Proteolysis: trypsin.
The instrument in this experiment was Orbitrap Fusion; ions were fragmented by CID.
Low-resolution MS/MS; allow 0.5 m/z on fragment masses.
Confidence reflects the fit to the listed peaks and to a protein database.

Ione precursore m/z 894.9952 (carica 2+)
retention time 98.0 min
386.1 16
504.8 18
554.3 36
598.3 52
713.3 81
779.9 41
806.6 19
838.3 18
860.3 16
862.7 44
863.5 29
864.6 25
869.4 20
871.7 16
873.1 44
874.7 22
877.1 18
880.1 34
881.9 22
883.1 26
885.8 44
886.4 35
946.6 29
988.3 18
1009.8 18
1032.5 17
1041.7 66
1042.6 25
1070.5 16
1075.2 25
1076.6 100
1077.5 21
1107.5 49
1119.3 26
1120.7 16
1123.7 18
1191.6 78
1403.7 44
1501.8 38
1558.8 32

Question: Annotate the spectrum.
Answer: 1076.6 = y9 | 1191.6 = y10 +D | 1403.7 = y12 +PD | 386.1 = b1 +(+229.16)-R | 598.3 = b3 +PD | 713.3 = b4 +D | 1032.5 = b7 +TAF | 1501.8 = b11 | 885.8 = prec-H2O 2+ | 1077.5 = y9 iso1

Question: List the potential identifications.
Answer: (+229.16)-RPDDTAFQIVELR [very strong, 99%]

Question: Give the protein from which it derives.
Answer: SUN domain-containing protein 1 (SUN1, O94901), residues 749 to 761.

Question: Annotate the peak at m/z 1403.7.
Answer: For m/z 1403.7, the assignment is y12: the last 12 residues (PDDTAFQIVELR), charge 1+.